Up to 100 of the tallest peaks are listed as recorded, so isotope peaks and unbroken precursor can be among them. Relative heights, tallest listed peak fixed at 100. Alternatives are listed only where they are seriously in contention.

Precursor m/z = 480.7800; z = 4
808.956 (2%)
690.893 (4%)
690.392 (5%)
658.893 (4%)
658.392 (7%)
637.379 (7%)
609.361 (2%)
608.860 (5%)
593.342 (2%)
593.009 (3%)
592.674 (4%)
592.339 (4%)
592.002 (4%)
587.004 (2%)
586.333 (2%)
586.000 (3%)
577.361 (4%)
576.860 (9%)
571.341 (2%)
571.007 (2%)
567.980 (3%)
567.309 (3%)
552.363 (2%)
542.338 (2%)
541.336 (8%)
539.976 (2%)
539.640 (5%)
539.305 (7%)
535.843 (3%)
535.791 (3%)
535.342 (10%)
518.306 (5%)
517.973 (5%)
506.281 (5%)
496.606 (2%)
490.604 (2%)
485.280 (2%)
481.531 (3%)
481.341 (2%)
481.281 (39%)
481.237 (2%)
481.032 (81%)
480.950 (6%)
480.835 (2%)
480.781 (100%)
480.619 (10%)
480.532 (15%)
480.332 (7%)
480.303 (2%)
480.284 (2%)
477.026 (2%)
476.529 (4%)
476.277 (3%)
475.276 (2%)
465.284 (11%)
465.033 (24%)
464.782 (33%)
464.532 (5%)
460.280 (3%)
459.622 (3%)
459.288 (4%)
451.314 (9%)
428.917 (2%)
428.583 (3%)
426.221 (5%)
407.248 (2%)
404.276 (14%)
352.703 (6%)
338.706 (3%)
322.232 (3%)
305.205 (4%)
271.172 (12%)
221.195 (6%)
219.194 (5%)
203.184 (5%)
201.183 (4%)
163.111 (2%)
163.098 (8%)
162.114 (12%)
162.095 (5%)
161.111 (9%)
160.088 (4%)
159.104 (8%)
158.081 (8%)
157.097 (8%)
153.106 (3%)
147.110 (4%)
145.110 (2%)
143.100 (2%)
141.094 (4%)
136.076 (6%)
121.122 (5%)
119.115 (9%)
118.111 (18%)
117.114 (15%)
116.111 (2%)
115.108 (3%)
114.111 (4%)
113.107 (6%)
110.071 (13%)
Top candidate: (+304.21)-VHYM(+15.99)K(+304.21)GEK(+304.21) - 0.99
Modified residues: an iTRAQ 8-plex tag on the N-terminus, oxidation on M4, an iTRAQ 8-plex tag on K5 and an iTRAQ 8-plex tag on K8; Formula: C65[13C]21H142N21[15N]3O22S; Theoretical neutral mass: 1919.1067 Da; Error: -8.2 ppm; Explained intensity: 67%; Bond coverage: 6 of 7; Residues whose order the peaks leave open: G6-E7
Assignments: 480.781 = parent^4, 481.032 = parent^4 M+1, 481.281 = parent^4 M+2, 464.782 = parent-CH4SO^4, 465.033 = parent-CH4SO^4 M+1, 118.111 = reporter ion, 117.114 = reporter ion, 404.276 = b1, 110.071 = imm. H, 271.172 = b2^2, 465.284 = parent-CH4SO^4 M+2, 535.342 = y4^2, 119.115 = reporter ion, 451.314 = y1, 576.860 = y5-CH4SO^2, 541.336 = b2, 637.379 = y3, 658.392 = y6-CH4SO^2, 352.703 = b3^2, 113.107 = reporter ion, 136.076 = imm. Y, 121.122 = reporter ion, 426.221 = b4^2, 506.281 = y7^3, 690.392 = y6^2, 608.860 = y5^2, 658.893 = y6-CH4SO^2 M+1, 114.111 = reporter ion, 476.529 = parent-NH3^4, 577.361 = y5-CH4SO^2 M+1, 690.893 = y6^2 M+1, 481.531 = parent^4 M+3, 476.277 = parent-H2O^4, 428.583 = b5^3, 535.843 = y4^2 M+1, 115.108 = reporter ion, 490.604 = b7^3, 428.917 = b5^3 M+1, 116.111 = reporter ion, 609.361 = y5^2 M+1, 542.338 = b2 M+1

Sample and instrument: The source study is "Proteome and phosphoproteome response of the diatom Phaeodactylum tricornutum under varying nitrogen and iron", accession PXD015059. The sample was taken from Phaeodactylum tricornutum. Trypsin digestion, iTRAQ 8-plex labelling, fractionation, IMAC phosphopeptide enrichment for phospho runs, LC-MS/MS on LTQ Orbitrap Velos or Velos Pro. Sample details: material: cells; fraction: fraction 3. Data were collected on LTQ Orbitrap Velos.